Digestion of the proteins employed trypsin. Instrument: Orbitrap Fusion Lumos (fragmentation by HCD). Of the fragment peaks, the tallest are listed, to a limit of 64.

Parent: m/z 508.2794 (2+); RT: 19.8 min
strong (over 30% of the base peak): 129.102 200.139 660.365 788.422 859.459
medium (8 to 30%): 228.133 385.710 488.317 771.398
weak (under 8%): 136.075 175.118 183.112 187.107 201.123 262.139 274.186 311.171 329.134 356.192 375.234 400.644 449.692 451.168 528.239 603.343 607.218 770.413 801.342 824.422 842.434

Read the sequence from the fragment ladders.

The precursor, m/z 508.2794 with charge state 2+, has neutral mass 1014.544 Da.

y-ion series, C-terminus onward, starting at 19.018 (water plus a proton):
y1 175.118: +156.100 = R
y2 274.186: +99.068 = V
y3 375.234: +101.048 = T
y4 488.317: +113.083 = L/I
y5 603.343: +115.026 = D
y6 660.365: +57.022 = G
y7 788.422: +128.057 = Q
y8 859.459: +71.037 = A
Remaining mass between the last y ion and MH+: 156.09 = V with the terminal +57.02

Stepping through the b ions from the N-terminus, beginning from a proton (1.007):
b2 228.133: +227.126 = a gap that could be A + R, or L/I + N, or Q + V
b3 356.192: +128.059 = Q
b5 528.239: +172.047 = a gap that could be D + G

Peptide matched to the spectrum: (cam)-VAQGDLTVR, computed mass 1014.546 Da. These steps cannot tell L from I.

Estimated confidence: strong, 85%
Matched peaks: 175.118 is y1; 274.186 is y2; 375.234 is y3; 488.317 is y4; 603.343 is y5; 660.365 is y6; 788.422 is y7; 859.459 is y8; 228.133 is b2; 356.192 is b3; 528.239 is b5; 770.413 is y7-H2O; 771.398 is y7-NH3; 385.710 is y7-H2O++; 842.434 is y8-NH3; 129.102 is a1; 200.139 is a2; 183.112 is TV-H2O internal; 201.123 is TV internal